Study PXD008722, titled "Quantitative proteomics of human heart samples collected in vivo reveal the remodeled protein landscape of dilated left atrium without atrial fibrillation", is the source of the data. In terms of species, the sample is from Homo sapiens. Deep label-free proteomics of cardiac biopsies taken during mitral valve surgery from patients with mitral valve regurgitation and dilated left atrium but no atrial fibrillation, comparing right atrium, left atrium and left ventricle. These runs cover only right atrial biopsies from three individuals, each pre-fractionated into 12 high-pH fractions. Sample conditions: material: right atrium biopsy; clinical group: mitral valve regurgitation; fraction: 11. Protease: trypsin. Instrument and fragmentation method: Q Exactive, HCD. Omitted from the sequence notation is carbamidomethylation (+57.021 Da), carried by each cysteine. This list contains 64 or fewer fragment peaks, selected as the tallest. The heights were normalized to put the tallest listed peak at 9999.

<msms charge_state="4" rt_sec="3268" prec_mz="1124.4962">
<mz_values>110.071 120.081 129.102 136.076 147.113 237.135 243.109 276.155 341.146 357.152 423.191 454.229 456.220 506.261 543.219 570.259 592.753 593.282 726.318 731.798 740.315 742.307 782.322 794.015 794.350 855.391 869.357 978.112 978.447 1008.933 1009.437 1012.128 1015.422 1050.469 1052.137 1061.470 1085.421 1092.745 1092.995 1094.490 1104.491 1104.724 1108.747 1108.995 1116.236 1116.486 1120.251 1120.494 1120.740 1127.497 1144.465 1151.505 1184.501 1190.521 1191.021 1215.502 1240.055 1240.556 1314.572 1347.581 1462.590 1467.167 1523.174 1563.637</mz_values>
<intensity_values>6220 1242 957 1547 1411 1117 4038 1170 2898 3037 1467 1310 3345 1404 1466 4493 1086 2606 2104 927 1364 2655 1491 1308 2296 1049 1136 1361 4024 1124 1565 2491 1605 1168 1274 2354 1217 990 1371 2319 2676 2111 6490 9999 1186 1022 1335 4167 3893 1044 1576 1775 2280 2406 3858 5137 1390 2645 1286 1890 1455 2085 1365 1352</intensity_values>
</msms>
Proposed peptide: NQNVHM(+15.99)ESEVYDTPENIVHGSGSQLFDHVAECLGDFM(+15.99)EK (high)
Formula: C190H284N52O69S3
Theoretical neutral mass: 4493.9475 Da
Backbone bonds with an ion: 23 of 38
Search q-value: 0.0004
Species: Homo sapiens
Neutral mass: 4493.956 Da
Order not shown by the fragments: N1-Q2, S8-E9, Y11-D12, P14-I17, H19-D27, G34-D35
Annotation:
110.071  Imm-H
120.081  Imm-F
129.102  y(1)-18
136.076  Imm-Y
147.113  y(1)
237.135  int(VH)
243.109  b(2)
276.155  y(2)
341.146  int(PEN)
357.152  b(3)
423.191  y(3)
454.229  int(PENI)
456.220  b(4)
506.261  y(4)-64
543.219  b(9)^2+
570.259  y(4)
592.753  b(10)^2+
593.282  b(5)
726.318  y(12)^2+
731.798  b(12)^2+
740.315  b(6)
742.307  y(6)
782.322  b(13)^2+
794.015  y(21)^3+
794.350  y(21)^3+ isotope
855.391  y(7)
869.357  b(7)
978.112  y(26)^3+
978.447  y(26)^3+ isotope
1008.933  b(17)^2+
1009.437  b(17)^2+ isotope
1015.422  y(8)
1085.421  b(9)
1104.491  y(29)^3+
1120.494  b(10)-64
1144.465  y(9)
1151.505  y(10)-64
1184.501  b(10)
1190.521  y(21)^2+
1191.021  y(21)^2+ isotope
1215.502  y(10)
1240.055  y(22)^2+
1240.556  y(22)^2+ isotope
1314.572  y(11)
1462.590  b(12)
1563.637  b(13)